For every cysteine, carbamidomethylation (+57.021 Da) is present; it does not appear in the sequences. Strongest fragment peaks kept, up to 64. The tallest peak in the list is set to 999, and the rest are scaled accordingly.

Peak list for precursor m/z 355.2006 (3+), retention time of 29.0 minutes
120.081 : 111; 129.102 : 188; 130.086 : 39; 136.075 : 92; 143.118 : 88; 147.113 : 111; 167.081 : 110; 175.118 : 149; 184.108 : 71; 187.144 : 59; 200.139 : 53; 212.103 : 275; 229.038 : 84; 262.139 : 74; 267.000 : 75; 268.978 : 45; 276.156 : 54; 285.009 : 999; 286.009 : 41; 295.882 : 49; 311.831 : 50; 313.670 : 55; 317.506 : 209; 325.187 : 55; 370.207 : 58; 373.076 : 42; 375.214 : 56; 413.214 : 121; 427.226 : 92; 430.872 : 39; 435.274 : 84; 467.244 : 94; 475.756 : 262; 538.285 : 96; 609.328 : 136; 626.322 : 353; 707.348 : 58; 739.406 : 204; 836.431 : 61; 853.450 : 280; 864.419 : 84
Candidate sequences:
1. LPNLGK[Formyl]HEK [0.90]
Mods: formylation on K6
Molecular formula: C47H78N14O14
Theoretical neutral mass: 1062.5822 Da
Precursor mass error: -2.1 ppm
Backbone bonds with an ion: 7 of 8
From protein: Creatine kinase B-type (CKB, P12277)
Organism: Homo sapiens
Matched peaks:
120.081 : 111 unassigned; 129.102 : 188 y1-H2O; 130.086 : 39 y1-NH3; 136.075 : 92 unassigned; 143.118 : 88 unassigned; 147.113 : 111 y1; 167.081 : 110 unassigned; 175.118 : 149 unassigned; 184.108 : 71 unassigned; 187.144 : 59 unassigned; 200.139 : 53 unassigned; 212.103 : 275 unassigned; 229.038 : 84 unassigned; 262.139 : 74 unassigned; 267.000 : 75 unassigned; 268.978 : 45 unassigned; 276.156 : 54 y2; 285.009 : 999 unassigned; 286.009 : 41 unassigned; 295.882 : 49 unassigned; 311.831 : 50 unassigned; 313.670 : 55 y5++; 317.506 : 209 y8+++; 325.187 : 55 b3; 370.207 : 58 y6++; 373.076 : 42 unassigned; 375.214 : 56 unassigned; 413.214 : 121 y3; 427.226 : 92 y7++; 430.872 : 39 unassigned; 435.274 : 84 unassigned; 467.244 : 94 y8-NH3++; 475.756 : 262 y8++; 538.285 : 96 unassigned; 609.328 : 136 unassigned; 626.322 : 353 y5; 707.348 : 58 unassigned; 739.406 : 204 y6; 836.431 : 61 y7-NH3; 853.450 : 280 y7; 864.419 : 84 unassigned

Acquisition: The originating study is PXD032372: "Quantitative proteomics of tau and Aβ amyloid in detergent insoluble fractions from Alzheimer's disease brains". Organism: Homo sapiens. Conditions of this sample: material: frontal cortex; clinical group: Alzheimer's disease. Cleavage enzyme: trypsin. Acquisition: HCD on Orbitrap Eclipse.